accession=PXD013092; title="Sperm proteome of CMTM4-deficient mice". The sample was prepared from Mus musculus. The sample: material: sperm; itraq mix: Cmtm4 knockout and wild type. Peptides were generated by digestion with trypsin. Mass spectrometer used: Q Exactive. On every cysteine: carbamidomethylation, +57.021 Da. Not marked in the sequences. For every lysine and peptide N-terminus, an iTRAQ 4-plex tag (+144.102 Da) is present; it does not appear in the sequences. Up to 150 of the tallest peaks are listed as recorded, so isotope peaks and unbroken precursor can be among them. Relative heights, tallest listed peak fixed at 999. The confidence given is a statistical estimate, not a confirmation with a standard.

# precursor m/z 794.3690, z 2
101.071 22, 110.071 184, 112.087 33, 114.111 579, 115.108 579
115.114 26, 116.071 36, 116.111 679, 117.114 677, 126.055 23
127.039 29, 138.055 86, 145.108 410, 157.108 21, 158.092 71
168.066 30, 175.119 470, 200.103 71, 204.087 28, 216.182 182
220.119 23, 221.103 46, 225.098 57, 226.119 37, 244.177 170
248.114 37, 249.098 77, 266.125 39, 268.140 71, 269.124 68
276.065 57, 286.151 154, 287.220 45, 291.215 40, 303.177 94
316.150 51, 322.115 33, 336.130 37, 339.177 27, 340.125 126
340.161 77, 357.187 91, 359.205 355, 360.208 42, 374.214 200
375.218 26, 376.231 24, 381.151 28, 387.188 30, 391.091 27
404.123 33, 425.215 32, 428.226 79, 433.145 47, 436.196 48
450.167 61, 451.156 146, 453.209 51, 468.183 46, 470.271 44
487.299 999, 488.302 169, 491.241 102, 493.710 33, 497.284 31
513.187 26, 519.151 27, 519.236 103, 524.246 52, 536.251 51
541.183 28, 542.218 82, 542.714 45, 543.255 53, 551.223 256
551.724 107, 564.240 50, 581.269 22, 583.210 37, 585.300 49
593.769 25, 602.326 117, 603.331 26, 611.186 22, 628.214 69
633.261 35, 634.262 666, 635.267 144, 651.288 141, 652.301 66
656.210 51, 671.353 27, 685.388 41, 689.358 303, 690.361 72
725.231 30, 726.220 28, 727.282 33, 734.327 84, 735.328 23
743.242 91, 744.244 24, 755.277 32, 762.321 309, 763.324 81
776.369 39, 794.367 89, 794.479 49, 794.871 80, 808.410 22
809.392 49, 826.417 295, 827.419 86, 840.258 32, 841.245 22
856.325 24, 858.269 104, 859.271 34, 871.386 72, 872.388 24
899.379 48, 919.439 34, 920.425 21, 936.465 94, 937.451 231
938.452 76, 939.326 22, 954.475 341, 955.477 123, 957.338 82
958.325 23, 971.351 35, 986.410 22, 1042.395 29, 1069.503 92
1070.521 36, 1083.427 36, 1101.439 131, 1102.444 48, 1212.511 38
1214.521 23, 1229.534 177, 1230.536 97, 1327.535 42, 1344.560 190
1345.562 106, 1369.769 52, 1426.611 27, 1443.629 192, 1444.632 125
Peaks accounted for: y1 +R 175.12; y2 +Q 303.18; y3 +A 374.21; y4 +I 487.30; y5 +D 602.33; y6 +S 689.36; y7 +H 826.42; y8 +Q 954.48; y9 +D 1069.50; y10 +C 1229.53; y11 +D 1344.56; b1 +V 244.18; b2 +D 359.21; b3 +C 519.24; b4 +D 634.26; b5 +Q 762.32; b6 +H 899.38; b7 +S 986.41; b7++ 493.71; b8 +D 1101.44; b8++ 551.22; b9 +I 1214.52; y1-H2O 157.11; y1-NH3 158.09; y2-NH3 286.15; y3-NH3 357.19; y4-NH3 470.27; y5-NH3 585.30; y6-H2O 671.35; y7-H2O 808.41; y7-NH3 809.39; y8-H2O 936.47; y8-NH3 937.45; y10-NH3 1212.51; y11-NH3 1327.54; b8-H2O 1083.43; b8-H2O++ 542.22; a1 216.18; a3 491.24; a5 734.33; a6 871.39; p++ 794.37; internal AQ 200.10; internal HS 225.10; internal QH 266.13; internal DC 276.07; internal SDI 316.15; internal HSD-H2O 322.12; internal HSD 340.13; internal DQH 381.15; internal SDIA 387.19; internal DCD 391.09; internal CDQ 404.12; internal HSDI 453.21; internal DQHS 468.18; internal DCDQ 519.15; internal CDQH 541.18; imm(Q) 101.07; imm(H) 110.07; imm(R-NH3) 112.09; whole tag 145.11; reporter ion 114.11; reporter ion 115.11; reporter ion 115.11; reporter ion 116.11; reporter ion 117.11; b2 13C 360.21; y3 13C 375.22; y4 13C 488.30; b8++ 13C 551.72; y5 13C 603.33; b4 13C 635.27; y6 13C 690.36; a5 13C 735.33; b5 13C 763.32; p++ 13C 794.87; y7 13C 827.42; a6 13C 872.39; y8-NH3 13C 938.45; y8 13C 955.48; b8 13C 1102.44; y10 13C 1230.54; y11 13C 1345.56
Putative IDs:
1) VDCDQHSDIAQR (prob. 0.99)
Modified residues: only the fixed ones
Monoisotopic mass: 1586.7229 Da
Precursor mass error: +0.3 ppm
Explained intensity: 79%
Protein: Endoplasmic reticulum resident protein 44 (Erp44, Q9D1Q6)
Position in protein: 90-101
Precursor neutral mass: 1586.723 Da